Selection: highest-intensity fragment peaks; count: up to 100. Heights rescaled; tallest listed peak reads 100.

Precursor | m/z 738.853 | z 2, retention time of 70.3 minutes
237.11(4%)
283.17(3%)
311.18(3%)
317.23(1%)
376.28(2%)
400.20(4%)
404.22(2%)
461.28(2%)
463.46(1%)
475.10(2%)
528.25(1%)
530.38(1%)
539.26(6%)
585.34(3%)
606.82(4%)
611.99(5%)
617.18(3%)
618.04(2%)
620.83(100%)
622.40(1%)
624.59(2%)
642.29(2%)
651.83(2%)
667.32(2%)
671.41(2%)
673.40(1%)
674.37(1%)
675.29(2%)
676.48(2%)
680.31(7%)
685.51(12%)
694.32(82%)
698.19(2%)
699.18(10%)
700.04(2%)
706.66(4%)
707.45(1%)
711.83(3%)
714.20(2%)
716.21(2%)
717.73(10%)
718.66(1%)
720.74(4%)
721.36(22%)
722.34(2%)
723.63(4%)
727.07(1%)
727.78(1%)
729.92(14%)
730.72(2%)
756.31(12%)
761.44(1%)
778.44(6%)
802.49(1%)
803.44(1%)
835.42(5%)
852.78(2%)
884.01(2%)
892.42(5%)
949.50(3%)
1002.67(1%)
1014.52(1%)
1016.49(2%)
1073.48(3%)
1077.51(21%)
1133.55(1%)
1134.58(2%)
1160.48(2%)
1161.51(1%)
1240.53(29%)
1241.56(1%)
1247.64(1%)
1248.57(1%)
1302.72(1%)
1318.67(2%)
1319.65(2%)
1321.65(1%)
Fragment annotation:
237.11	y2+
400.20	y3+
585.34	y5+
642.29	y6+
699.18	y7+
756.31	y8+
1073.48	y11+
721.36	b5+
778.44	b6+
835.42	b7+
892.42	b8+
949.50	b9+
1077.51	b10+
1240.53	b11+
729.92	prec-H2O++
700.04	y7+ 13C
722.34	b5+ 13C
1241.56	b11+ 13C
Putative peptide: (tmt)-SSGPYGGGGQYFA
Confidence in the match: firm
Lower-ranked matches: none
PTMs: a TMT 6/10/11-plex tag on the N-terminus | Theoretical neutral mass: 1475.6884 Da | Cleavages seen: 8 of 12 | Specificity: one end was not made by the enzyme

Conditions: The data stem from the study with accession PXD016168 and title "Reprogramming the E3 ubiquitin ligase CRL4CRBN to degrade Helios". The sample analysed here came from Homo sapiens. Sample details: run type: fraction series; strain: Jurkat; material: cells; health: T-cell acute lymphoblastic leukemia cell line; time: 4 hours; tmt channels: vehicle (DMSO) x3, ALV1 1 µM, ALV2 1 µM; fraction: 4. Enzymatic digestion was performed using trypsin. Precursors were fragmented using CID; instrument: Orbitrap Fusion Lumos. Expect fragment mass errors of up to 0.5 m/z.